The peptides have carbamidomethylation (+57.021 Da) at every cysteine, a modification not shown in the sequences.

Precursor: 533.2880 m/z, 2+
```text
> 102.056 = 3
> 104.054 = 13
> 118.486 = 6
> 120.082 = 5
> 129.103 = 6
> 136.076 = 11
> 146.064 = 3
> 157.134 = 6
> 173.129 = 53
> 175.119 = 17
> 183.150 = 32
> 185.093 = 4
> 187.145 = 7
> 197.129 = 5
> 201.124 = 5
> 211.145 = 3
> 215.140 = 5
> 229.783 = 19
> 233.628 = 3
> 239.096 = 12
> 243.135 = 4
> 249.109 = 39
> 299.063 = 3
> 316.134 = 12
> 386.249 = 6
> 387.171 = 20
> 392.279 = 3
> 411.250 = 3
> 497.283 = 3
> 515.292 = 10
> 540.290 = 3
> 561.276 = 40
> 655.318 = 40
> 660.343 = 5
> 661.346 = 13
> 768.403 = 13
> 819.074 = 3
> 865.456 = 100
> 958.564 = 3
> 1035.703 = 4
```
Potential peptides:
* SLPIDEVHR 0.99
PTMs: none
Formula: C46H76N14O15
Theoretical neutral mass: 1064.5615 Da
Precursor mass error: -0.0 ppm
Explained intensity: 43%
Source protein: DNA-directed RNA polymerase I subunit RPA49 (Polr1e, Q8K202)
Position in protein: 325-333
Organism: Mus musculus
Ion assignments:
```text
> 102.056 = 3 = immonium E
> 104.054 = 13 = unknown
> 118.486 = 6 = unknown
> 120.082 = 5 = unknown
> 129.103 = 6 = unknown
> 136.076 = 11 = unknown
> 146.064 = 3 = unknown
> 157.134 = 6 = unknown
> 173.129 = 53 = a2
> 175.119 = 17 = y1
> 183.150 = 32 = internal-LP-CO
> 185.093 = 4 = unknown
> 187.145 = 7 = unknown
> 197.129 = 5 = unknown
> 201.124 = 5 = b2
> 211.145 = 3 = internal-LP
> 215.140 = 5 = unknown
> 229.783 = 19 = unknown
> 233.628 = 3 = unknown
> 239.096 = 12 = unknown
> 243.135 = 4 = unknown
> 249.109 = 39 = unknown
> 299.063 = 3 = unknown
> 316.134 = 12 = unknown
> 386.249 = 6 = unknown
> 387.171 = 20 = unknown
> 392.279 = 3 = unknown
> 411.250 = 3 = y3
> 497.283 = 3 = unknown
> 515.292 = 10 = unknown
> 540.290 = 3 = y4
> 561.276 = 40 = unknown
> 655.318 = 40 = unknown
> 660.343 = 5 = unknown
> 661.346 = 13 = unknown
> 768.403 = 13 = y6
> 819.074 = 3 = unknown
> 865.456 = 100 = y7
> 958.564 = 3 = unknown
> 1035.703 = 4 = unknown
```

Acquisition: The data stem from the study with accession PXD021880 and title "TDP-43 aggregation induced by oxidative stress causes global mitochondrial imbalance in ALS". The specimen is from Mus musculus. The enzyme used for digestion was trypsin. MS used: Q Exactive HF. Peaks come from MaxQuant's processed lists, in which most multiply charged fragments are given as 1+.